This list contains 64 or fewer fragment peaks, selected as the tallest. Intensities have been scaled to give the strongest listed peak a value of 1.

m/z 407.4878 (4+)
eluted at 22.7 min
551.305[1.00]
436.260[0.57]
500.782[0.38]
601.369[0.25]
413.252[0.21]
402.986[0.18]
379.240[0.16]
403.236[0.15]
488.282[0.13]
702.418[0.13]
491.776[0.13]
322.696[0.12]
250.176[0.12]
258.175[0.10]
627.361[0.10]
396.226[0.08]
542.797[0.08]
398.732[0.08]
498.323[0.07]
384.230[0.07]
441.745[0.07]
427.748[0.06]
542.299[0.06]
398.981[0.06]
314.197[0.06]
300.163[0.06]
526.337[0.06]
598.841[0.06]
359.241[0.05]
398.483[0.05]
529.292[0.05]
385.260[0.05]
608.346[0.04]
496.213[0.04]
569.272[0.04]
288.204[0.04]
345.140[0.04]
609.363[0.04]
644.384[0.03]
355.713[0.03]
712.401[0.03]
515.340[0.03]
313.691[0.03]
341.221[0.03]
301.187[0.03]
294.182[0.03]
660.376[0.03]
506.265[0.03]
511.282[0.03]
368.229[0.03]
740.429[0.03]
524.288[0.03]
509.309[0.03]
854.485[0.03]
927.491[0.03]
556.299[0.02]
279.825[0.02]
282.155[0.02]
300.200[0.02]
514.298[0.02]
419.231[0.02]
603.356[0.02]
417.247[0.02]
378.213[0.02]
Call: GKNLLTENIEALRR (confidence 99%)
Mods: none
Chemical formula: C69H123N23O22
Theoretical neutral mass: 1625.9213 Da
Precursor mass error: +0.5 ppm
Matched intensity: 69%
Cleavages seen: 8 of 13
Source protein: ATP-dependent zinc metalloprotease FtsH (ftsH, Q1D491)
Protein positions: 561-574
Protein's organism: Myxococcus xanthus
Neutral mass: 1625.922 Da
Peak annotations: y4^2 at 258.175, b3-H2O at 282.155, b3 at 300.163, y5-H2O^2 at 313.691, b6^2 at 314.197, y5^2 at 322.696, internal NLL at 341.221, internal TEN at 345.140, y6^2 at 379.240, b4-NH3 at 396.226, precursor-H2O^4 at 402.986, precursor-NH3^4 at 403.236, b4 at 413.252, y7-NH3^2 at 427.748, y7^2 at 436.260, y8-H2O^2 at 491.776, y4-NH3 at 498.323, y8^2 at 500.782, b5-NH3 at 509.309, y4 at 515.340, b5 at 526.337, y9-H2O^2 at 542.299, y9-NH3^2 at 542.797, y9^2 at 551.305, y10-H2O^2 at 598.841, y5-NH3 at 627.361, y5 at 644.384, y12-H2O^2 at 712.401, y7-NH3 at 854.485

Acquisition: Species of origin: Myxococcus xanthus DK 1622. Sample conditions: strain: DK1622 background; material: cells. Protein digestion was performed with trypsin. The peptide ions were fragmented by HCD; the mass spectrometer was Orbitrap Exploris 480.